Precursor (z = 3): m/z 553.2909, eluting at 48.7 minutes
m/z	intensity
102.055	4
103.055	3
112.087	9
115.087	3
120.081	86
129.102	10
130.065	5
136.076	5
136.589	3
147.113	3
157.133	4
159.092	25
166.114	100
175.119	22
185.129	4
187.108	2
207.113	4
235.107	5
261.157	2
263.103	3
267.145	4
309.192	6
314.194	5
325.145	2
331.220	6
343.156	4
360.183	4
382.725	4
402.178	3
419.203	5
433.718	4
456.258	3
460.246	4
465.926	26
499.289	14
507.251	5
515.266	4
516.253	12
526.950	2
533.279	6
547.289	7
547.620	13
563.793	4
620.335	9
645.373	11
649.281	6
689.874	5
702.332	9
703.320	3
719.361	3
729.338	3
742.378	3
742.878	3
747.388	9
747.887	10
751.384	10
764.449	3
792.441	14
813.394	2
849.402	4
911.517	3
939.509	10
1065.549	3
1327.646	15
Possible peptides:
1. FDRLLFFWSDRR (prob. 0.99)
Molecular formula: C79H112N22O18 | Monoisotopic mass: 1656.8525 Da | Explained intensity: 80% | Order not shown by the fragments: F1-D2, S9-D10
Peak annotations: R-17 immonium = 112.09; F immonium = 120.08; W immonium = 159.09; y2(2+) = 166.11; y1 = 175.12; a2 = 235.11; internal LF = 261.16; b2 = 263.10; y4(2+) = 267.15; y2-17 = 314.19; y2 = 331.22; y5(2+) = 360.18; b3-17 = 402.18; b3 = 419.20; y6(2+) = 433.72; y10(3+) = 465.93; y7(2+) = 507.25; b4-17 = 515.27; y4-17 = 516.25; y4 = 533.28; parent-18(3+) = 547.29; parent-17(3+) = 547.62; y8(2+) = 563.79; y9(2+) = 620.34; b5 = 645.37; y10-17(2+) = 689.87; y5-17 = 702.33; y5 = 719.36; b11(2+) = 742.38; b11(2+)+i = 742.88; y11-17(2+) = 747.39; y11-17(2+)+i = 747.89; a6 = 764.45; b6 = 792.44; y6-17 = 849.40; a7 = 911.52; b7 = 939.51; b10 = 1327.65

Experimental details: The sample derives from Homo sapiens. Recorded for this sample: strain: HEK293T; medium: DMEM with 10% fetal calf serum and 2 mM glutamine; method: Q Exactive, HCD, label-free. The proteins had been digested by trypsin. Precursor fragmentation: HCD.